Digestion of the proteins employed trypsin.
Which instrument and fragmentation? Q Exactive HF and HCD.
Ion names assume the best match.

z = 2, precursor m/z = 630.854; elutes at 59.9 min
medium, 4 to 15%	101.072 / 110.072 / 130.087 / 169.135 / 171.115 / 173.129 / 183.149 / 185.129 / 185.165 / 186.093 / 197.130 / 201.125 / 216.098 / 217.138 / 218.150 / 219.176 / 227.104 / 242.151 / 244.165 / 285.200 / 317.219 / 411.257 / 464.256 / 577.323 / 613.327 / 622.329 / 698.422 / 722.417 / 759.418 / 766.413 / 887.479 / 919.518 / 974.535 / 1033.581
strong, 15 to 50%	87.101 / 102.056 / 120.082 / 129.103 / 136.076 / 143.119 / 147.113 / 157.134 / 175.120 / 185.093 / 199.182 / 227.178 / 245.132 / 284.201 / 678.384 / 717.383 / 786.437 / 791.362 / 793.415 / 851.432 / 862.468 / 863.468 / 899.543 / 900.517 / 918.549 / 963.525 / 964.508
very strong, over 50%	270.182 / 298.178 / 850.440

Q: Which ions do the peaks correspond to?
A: y1 at 147.113, y2 at 218.150, y3 at 317.219, y4 at 464.256, y6 at 678.384, y7 at 793.415, y8 at 850.440, y9 at 963.525, b2 at 185.093, b3 at 298.178, b4 at 411.257, y1-H2O at 129.103, y1-NH3 at 130.087, y2-NH3 at 201.125, y8-CH4SO at 786.437, a3 at 270.182, parent-NH3 2+ at 622.329

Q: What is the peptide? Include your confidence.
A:
#1 [Acetyl]-AAILGDTIM[Oxidation]VAK (99%)

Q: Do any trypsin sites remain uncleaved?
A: There are none.

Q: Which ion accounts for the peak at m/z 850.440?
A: m/z 850.440 is identified as y8, representing the last 8 residues (GDTIMVAK), charge 1+.